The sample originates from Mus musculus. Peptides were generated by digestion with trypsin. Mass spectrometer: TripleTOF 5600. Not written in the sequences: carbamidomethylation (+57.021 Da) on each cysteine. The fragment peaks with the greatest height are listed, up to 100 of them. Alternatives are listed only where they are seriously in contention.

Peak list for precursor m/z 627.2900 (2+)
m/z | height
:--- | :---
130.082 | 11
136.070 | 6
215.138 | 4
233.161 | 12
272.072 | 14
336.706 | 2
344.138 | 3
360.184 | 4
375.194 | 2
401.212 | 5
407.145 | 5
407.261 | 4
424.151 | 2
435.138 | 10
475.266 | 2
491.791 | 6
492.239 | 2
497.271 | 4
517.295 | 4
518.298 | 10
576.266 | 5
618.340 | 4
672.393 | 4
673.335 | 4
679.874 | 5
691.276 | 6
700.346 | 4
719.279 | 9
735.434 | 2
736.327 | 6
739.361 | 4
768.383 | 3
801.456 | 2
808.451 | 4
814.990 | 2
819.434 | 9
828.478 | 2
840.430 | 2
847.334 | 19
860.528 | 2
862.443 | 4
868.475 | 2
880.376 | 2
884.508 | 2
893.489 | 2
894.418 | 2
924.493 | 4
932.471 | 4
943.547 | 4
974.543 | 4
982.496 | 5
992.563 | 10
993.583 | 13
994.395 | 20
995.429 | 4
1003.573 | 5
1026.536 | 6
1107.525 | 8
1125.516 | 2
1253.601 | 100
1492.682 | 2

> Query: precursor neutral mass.
1252.565 Da, from (m/z − 1.00728) × 2.

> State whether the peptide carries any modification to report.
Yes, it bears cyclisation to pyroglutamate on the N-terminus.

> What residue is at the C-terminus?
That is lysine (K).

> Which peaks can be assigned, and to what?
407.261 y3 | 672.393 y5 | 982.496 y7 | 272.072 b2 | 435.138 b3 | 719.279 b5 | 847.334 b6 | 994.395 b7 | 518.298 y4-NH3 | 1125.516 y8-NH3 | 407.145 a3

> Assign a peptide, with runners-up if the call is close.
(pyro)-QCYFHQFLK (strong)

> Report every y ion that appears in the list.
y3, y5 and y7.

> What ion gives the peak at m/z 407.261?
The ion y3 accounts for m/z 407.261: the last 3 residues (FLK), charge 1+.

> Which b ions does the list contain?
b2, b3, b5, b6 and b7.